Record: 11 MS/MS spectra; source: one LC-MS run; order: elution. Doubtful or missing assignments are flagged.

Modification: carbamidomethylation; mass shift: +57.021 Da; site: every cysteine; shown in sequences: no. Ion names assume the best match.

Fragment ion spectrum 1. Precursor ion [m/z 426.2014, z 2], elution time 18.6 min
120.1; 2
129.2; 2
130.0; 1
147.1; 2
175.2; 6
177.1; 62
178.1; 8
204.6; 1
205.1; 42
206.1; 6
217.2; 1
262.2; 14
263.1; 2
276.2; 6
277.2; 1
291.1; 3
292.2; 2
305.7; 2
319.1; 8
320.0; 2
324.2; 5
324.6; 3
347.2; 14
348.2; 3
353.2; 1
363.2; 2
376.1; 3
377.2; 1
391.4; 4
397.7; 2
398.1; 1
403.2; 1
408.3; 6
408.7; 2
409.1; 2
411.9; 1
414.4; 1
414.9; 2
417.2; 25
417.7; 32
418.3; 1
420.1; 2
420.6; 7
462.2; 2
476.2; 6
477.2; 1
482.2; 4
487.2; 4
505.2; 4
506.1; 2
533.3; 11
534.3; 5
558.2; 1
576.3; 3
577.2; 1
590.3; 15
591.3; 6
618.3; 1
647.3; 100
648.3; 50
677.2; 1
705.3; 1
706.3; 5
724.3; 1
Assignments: 175.2 [y(1)], 276.2 [y(2)], 347.2 [y(3)], 476.2 [y(4)], 533.3 [y(5)], 590.3 [y(6)], 647.3 [y(7)], 324.2 [y(7)^2], 205.1 [b(2)], 262.2 [b(3)], 319.1 [b(4)], 376.1 [b(5)], 505.2 [b(6)], 576.3 [b(7)], 487.2 [b(6)-18], 177.1 [a(2)], 291.1 [a(4)], 417.2 [parent-18^2], 477.2 [y(4) 13C], 534.3 [y(5) 13C], 577.2 [b(7) 13C], 591.3 [y(6) 13C], 648.3 [y(7) 13C]
Candidate sequences: {"GFGGGEATR": "secure"}

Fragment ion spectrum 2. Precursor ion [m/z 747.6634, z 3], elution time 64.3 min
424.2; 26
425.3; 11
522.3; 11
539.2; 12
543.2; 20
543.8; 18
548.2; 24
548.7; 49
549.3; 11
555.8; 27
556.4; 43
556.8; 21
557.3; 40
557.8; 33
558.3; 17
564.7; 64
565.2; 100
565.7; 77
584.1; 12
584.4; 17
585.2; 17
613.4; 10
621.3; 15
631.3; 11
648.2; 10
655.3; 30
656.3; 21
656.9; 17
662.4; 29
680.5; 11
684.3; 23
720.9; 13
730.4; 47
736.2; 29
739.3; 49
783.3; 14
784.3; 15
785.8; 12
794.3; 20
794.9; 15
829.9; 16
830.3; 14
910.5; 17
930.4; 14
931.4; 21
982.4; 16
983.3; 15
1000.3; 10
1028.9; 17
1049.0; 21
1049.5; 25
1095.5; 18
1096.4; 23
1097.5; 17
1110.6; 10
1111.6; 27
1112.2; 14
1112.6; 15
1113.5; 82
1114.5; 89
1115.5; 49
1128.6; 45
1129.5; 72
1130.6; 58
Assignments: 424.2 [y(3)], 584.4 [y(4)], 655.3 [y(5)], 783.3 [y(6)], 930.4 [y(7)], 1128.6 [y(9)], 621.3 [y(10)^2], 1000.3 [b(11)], 1113.5 [b(12)], 1110.6 [y(9)-18], 1111.6 [y(9)-17], 425.3 [y(3) 13C]
Candidate sequences: {"ADASSAHEGSSLPTFQACYNK": "probable"}

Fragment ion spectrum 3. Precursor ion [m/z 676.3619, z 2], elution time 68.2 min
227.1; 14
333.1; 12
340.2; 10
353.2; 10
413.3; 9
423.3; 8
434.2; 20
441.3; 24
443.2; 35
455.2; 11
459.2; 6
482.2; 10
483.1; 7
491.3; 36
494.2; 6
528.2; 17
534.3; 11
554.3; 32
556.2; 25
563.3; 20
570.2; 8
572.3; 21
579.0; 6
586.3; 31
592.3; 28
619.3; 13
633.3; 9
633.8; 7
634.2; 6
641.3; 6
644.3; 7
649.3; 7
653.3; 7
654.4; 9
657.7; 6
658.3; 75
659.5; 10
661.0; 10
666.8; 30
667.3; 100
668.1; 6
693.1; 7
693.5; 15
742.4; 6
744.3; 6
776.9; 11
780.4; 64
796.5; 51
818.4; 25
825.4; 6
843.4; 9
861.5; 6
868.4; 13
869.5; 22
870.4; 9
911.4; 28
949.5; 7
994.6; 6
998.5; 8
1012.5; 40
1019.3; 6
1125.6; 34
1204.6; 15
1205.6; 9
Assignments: 333.1 [y(3)], 434.2 [y(4)], 491.3 [y(5)], 592.3 [y(6)], 780.4 [y(8)], 911.4 [y(9)], 1012.5 [y(10)], 1125.6 [y(11)], 563.3 [y(11)^2], 227.1 [b(2)], 340.2 [b(3)], 441.3 [b(4)], 572.3 [b(5)], 861.5 [b(8)], 994.6 [y(10)-18], 423.3 [b(4)-18], 554.3 [b(5)-18], 641.3 [b(6)-18], 742.4 [b(7)-18], 843.4 [b(8)-18], 413.3 [a(4)], 667.3 [parent-18^2]
Candidate sequences: {"LIITMSTTGTSAR": "secure"}

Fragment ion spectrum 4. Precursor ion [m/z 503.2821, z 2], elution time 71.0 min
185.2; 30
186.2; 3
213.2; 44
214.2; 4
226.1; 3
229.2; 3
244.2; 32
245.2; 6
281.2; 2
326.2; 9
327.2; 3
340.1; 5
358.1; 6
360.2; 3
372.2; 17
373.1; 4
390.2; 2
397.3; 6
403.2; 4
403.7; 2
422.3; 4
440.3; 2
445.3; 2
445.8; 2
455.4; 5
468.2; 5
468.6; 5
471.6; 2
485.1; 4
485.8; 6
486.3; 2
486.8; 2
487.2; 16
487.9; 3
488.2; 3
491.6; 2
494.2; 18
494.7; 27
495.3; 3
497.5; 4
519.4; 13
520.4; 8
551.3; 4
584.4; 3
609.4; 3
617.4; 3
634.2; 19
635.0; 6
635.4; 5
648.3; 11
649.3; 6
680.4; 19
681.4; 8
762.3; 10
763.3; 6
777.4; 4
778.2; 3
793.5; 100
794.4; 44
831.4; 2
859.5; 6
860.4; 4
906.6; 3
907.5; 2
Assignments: 422.3 [y(3)], 551.3 [y(4)], 680.4 [y(5)], 793.5 [y(6)], 906.6 [y(7)], 213.2 [b(2)], 326.2 [b(3)], 455.4 [b(4)], 584.4 [b(5)], 859.5 [b(7)], 185.2 [a(2)], 494.2 [parent-18^2], 681.4 [y(5) 13C], 794.4 [y(6) 13C], 860.4 [b(7) 13C]
Candidate sequences: {"VLLEEFQK": "secure"}

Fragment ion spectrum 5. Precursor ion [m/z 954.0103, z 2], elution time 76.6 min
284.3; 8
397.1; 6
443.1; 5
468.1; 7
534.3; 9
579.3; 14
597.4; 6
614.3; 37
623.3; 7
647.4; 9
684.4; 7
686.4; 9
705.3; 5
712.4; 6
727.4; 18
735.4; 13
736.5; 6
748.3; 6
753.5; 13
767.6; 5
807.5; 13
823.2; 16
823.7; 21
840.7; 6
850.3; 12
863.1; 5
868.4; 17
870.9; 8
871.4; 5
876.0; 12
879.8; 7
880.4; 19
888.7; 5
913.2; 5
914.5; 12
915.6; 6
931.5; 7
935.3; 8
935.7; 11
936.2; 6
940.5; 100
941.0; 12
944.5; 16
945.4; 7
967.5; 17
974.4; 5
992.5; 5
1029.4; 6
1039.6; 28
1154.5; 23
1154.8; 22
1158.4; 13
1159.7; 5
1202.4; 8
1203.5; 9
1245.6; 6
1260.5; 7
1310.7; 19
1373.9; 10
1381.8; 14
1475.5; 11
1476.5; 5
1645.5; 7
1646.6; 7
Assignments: 534.3 [y(5)], 647.4 [y(6)], 940.5 [y(9)], 1039.6 [y(10)], 1154.8 [y(11)], 1310.7 [y(13)], 1381.8 [y(14)], 876.0 [y(18)^2], 597.4 [b(7)], 753.5 [b(9)], 868.4 [b(10)], 967.5 [b(11)], 1260.5 [b(14)], 1373.9 [b(15)], 579.3 [b(7)-18], 735.4 [b(9)-18], 850.3 [b(10)-18], 736.5 [b(9)-18 13C]
Candidate sequences: {"VGPGSQAGVDVPPVISTQAK": "probable"}

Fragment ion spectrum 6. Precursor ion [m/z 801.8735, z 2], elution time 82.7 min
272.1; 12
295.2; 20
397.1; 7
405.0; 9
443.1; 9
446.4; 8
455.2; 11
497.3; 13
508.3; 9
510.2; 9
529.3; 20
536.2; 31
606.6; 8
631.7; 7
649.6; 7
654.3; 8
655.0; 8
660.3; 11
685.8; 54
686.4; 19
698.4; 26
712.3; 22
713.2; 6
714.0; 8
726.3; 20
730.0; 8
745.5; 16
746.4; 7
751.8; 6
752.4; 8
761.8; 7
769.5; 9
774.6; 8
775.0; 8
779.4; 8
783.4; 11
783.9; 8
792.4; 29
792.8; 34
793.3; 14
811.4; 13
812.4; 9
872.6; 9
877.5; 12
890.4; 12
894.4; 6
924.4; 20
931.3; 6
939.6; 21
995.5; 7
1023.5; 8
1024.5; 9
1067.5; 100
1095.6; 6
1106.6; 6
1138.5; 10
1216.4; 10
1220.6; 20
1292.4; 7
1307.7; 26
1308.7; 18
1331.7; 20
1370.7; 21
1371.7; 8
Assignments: 272.1 [y(2)], 726.3 [y(6)], 1067.5 [y(9)], 1138.5 [y(10)], 536.2 [b(5)], 877.5 [b(8)], 1216.4 [b(11)], 1331.7 [b(12)], 508.3 [a(5)], 792.8 [parent-18^2]
Candidate sequences: {"GLYMAPDEPEIDPR": "favoured", "FM[+15.9949]SPQALVSDAEYK with an M+1 precursor": "outside chance"}

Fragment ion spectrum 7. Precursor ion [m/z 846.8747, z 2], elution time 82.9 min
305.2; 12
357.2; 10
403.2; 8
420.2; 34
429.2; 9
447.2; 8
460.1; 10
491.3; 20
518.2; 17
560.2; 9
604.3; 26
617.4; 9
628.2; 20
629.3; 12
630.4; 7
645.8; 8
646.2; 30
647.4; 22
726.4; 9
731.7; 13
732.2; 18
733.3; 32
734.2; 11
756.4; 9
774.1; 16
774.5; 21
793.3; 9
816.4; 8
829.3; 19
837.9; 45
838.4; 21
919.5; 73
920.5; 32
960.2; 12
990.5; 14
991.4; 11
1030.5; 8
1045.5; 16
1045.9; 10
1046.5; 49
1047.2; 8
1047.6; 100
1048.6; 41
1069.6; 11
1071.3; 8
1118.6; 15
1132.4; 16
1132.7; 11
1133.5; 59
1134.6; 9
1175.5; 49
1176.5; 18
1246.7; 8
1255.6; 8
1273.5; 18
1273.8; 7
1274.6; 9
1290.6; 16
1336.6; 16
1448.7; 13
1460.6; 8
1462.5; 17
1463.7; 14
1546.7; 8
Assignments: 305.2 [y(3)], 420.2 [y(4)], 491.3 [y(5)], 604.3 [y(6)], 733.3 [y(7)], 919.5 [y(8)], 990.5 [y(9)], 1047.6 [y(10)], 1118.6 [y(11)], 1175.5 [y(12)], 1290.6 [y(13)], 645.8 [y(13)^2], 1462.5 [y(15)], 403.2 [b(4)], 518.2 [b(5)], 646.2 [b(7)], 774.5 [b(9)], 1273.5 [b(13)], 1546.7 [b(16)], 1030.5 [y(10)-17], 628.2 [b(7)-18], 1255.6 [b(13)-18], 837.9 [parent-18^2], 734.2 [y(7) 13C], 920.5 [y(8) 13C], 991.4 [y(9) 13C], 1048.6 [y(10) 13C], 1176.5 [y(12) 13C], 1463.7 [y(15) 13C]
Candidate sequences: {"VMDGDGAGAWELADASK": "secure"}

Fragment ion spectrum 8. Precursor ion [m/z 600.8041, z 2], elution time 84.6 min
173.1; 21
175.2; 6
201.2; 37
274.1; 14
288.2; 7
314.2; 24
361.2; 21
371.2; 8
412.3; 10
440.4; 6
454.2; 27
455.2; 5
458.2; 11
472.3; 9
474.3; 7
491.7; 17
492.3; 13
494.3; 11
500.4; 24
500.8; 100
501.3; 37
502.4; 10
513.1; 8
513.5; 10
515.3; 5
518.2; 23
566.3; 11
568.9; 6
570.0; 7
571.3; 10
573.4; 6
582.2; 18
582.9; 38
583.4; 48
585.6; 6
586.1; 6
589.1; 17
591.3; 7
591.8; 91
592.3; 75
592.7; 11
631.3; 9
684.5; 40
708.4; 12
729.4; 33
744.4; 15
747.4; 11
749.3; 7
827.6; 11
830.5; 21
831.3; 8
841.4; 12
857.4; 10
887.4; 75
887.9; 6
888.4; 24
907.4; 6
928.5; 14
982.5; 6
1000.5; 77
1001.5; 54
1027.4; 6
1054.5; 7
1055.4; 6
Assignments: 454.2 [y(3)], 582.2 [y(4)], 729.4 [y(5)], 830.5 [y(6)], 887.4 [y(7)], 1000.5 [y(8)], 500.8 [y(8)^2], 201.2 [b(2)], 314.2 [b(3)], 371.2 [b(4)], 472.3 [b(5)], 747.4 [b(7)], 907.4 [b(8)], 1054.5 [b(9)], 982.5 [y(8)-18], 173.1 [a(2)], 591.3 [a(6)], 591.8 [parent-18^2], 455.2 [y(3) 13C], 831.3 [y(6) 13C], 1001.5 [y(8) 13C], 1055.4 [b(9) 13C]
Candidate sequences: {"TVLGTFQCFK": "secure"}

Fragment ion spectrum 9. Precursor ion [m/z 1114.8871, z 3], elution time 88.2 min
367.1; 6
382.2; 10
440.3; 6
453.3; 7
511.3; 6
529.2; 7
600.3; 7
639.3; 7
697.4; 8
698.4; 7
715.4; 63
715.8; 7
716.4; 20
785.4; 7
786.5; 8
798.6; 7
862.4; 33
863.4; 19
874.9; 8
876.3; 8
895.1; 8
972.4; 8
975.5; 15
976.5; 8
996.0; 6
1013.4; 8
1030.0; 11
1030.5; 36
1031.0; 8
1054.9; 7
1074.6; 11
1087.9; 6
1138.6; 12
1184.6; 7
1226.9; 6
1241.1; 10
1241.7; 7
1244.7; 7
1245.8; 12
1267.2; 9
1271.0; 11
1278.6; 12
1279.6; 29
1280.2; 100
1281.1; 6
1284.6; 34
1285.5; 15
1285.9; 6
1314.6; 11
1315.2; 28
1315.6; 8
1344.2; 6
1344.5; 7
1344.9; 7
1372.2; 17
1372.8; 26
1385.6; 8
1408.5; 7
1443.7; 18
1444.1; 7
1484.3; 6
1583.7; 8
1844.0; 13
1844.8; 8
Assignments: 715.4 [y(7)], 862.4 [y(8)], 975.5 [y(9)], 1074.6 [y(10)], 1244.7 [y(12)], 1030.5 [y(19)^2], 1279.6 [y(23)^2], 1372.2 [y(25)^2], 1443.7 [y(27)^2], 529.2 [b(6)], 785.4 [b(9)], 1284.6 [b(13)], 1385.6 [b(14)], 1184.6 [b(23)^2], 1241.1 [b(24)^2], 1314.6 [b(25)^2], 697.4 [y(7)-18], 1844.0 [y(17)-17], 440.3 [b(5)-18], 511.3 [b(6)-18], 639.3 [b(8)-18], 1271.0 [y(23)-17^2 or y(23)-18^2], 863.4 [y(8) 13C], 976.5 [y(9) 13C], 1285.5 [b(13) 13C], 1844.8 [y(17)-17 13C]
Candidate sequences: {"AAESVAAGKPWTDTPESERDVAVLFPGQGTQK": "probable"}

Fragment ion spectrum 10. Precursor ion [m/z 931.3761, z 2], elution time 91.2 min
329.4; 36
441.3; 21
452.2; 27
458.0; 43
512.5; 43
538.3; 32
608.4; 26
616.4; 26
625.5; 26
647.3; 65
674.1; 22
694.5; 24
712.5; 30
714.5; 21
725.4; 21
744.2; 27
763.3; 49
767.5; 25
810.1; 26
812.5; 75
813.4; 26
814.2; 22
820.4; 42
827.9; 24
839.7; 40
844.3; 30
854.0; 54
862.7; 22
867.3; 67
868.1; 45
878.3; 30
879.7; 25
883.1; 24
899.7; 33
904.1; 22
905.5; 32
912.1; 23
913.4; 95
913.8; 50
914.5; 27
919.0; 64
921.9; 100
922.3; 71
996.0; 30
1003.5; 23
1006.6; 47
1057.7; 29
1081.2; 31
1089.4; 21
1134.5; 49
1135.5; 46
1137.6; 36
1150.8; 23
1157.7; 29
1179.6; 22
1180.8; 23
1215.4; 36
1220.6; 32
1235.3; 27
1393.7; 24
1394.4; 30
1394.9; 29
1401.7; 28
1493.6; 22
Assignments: 647.3 [y(5)], 1006.6 [y(8)], 1135.5 [y(9)], 1394.4 [y(11)], 1215.4 [b(10)], 1401.7 [b(11)], 922.3 [parent-18^2]
Candidate sequences: {"YGSCCVEMDIWEANK": "probable"}

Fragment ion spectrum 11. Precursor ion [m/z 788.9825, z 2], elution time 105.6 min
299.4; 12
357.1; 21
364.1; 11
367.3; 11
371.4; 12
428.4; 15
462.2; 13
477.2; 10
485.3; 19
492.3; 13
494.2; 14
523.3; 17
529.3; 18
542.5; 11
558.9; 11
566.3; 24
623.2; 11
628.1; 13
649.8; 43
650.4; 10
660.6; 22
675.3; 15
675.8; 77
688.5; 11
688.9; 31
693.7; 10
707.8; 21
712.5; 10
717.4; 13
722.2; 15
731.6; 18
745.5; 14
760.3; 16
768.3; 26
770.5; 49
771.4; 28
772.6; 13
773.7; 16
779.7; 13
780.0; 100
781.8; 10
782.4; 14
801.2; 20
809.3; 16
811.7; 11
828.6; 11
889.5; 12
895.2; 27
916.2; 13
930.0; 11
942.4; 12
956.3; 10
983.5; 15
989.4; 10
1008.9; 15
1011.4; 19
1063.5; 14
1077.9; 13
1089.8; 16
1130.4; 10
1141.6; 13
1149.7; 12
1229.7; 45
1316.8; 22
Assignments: 357.1 [y(3)], 428.4 [y(4)], 529.3 [y(5)], 828.6 [y(8)], 542.5 [y(11)^2], 675.8 [y(14)^2], 494.2 [b(5)], 1149.7 [b(12)], 780.0 [parent-18^2]
Candidate sequences: {"LLPGIAALDAITAPLK": "probable"}

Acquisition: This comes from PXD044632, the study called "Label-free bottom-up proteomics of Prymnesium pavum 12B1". Organism: Prymnesium parvum. Conditions of this sample: strain: 12B1; material: lyophilized cell pellet; extract: tryptic peptides (urea/SDS lysate). Enzyme: trypsin. Measured on Orbitrap Fusion (CID). MS2 resolution: low (0.5 m/z tolerance).